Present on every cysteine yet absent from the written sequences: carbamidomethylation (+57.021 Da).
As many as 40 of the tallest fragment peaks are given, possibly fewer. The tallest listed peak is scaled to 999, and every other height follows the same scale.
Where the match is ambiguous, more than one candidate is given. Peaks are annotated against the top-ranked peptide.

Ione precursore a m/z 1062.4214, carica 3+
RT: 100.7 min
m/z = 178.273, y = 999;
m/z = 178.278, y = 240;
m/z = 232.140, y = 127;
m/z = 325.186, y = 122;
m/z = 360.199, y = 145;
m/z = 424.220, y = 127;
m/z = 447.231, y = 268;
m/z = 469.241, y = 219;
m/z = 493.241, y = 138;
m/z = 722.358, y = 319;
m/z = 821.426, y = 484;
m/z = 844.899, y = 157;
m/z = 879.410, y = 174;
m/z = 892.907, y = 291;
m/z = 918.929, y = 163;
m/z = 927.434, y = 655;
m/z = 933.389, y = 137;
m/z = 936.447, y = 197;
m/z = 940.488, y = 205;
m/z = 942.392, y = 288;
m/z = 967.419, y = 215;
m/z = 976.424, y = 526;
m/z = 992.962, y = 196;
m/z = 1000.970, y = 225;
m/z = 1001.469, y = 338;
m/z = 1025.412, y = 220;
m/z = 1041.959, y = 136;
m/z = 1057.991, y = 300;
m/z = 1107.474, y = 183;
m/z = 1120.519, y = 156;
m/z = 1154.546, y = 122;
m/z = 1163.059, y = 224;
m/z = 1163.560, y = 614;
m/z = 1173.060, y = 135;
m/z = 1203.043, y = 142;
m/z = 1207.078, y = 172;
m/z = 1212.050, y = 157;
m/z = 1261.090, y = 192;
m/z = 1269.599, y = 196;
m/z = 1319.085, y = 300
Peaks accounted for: 232.140 y2 +GR; 360.199 y3 +Q; 447.231 y4 +S; 722.358 y6 +FQ; 821.426 y7 +V; 936.447 y8 +D; 1025.412 y17-H3PO4++; 469.241 b6-H3PO4; 940.488 b10-H3PO4; 325.186 internal PLN
Assignment: AAIGSS(ph)PLNFPS(ph)S(ph)SQRQNS(ph)DVFQSQGR, very low; AAIGSS(ph)PLNFPS(ph)SS(ph)QRQNS(ph)DVFQSQGR, very low; AAIGSS(ph)PLNFPS(ph)S(ph)S(ph)QRQNSDVFQSQGR, very low; AAIGSS(ph)PLNFPSS(ph)S(ph)QRQNS(ph)DVFQSQGR, very low

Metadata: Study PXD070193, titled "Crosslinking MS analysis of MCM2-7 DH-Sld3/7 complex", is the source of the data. This one is from Saccharomyces cerevisiae. The sample: run type: fraction series; material: purified MCM2-7 double hexamer-Sld3/Sld7 protein complex; treatment: BS3 crosslinking; dose: 5 mM BS3; extract: tryptic peptides, size exclusion enriched crosslinked peptides; fraction: SEC fraction 10. Digestion enzyme: trypsin. The mass spectrometer used for acquisition was Orbitrap Fusion Lumos.